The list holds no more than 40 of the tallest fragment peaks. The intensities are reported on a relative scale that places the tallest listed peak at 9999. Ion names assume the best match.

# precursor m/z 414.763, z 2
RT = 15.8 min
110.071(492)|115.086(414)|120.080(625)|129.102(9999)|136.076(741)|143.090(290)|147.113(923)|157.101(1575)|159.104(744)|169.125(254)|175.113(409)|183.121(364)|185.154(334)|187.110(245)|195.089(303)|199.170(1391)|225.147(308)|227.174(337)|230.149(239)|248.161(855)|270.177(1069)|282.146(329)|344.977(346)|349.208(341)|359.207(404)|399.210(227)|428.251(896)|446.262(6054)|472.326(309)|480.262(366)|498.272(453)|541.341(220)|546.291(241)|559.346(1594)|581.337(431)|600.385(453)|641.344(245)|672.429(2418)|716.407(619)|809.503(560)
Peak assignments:
mz,ion
147.113,y1
248.161,y2
349.208,y3
446.262,y4
559.346,y5
672.429,y6
230.149,y2-18
428.251,y4-18
129.102,a2
227.174,internal LI
Possible sequences:
1. GVLIPTTK - 98%
Molecular formula: C38H69N9O11
Monoisotopic mass: 827.5117 Da
Explained intensity: 62%
Order taken from the database: G1-V2

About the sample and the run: For digestion, trypsin was used.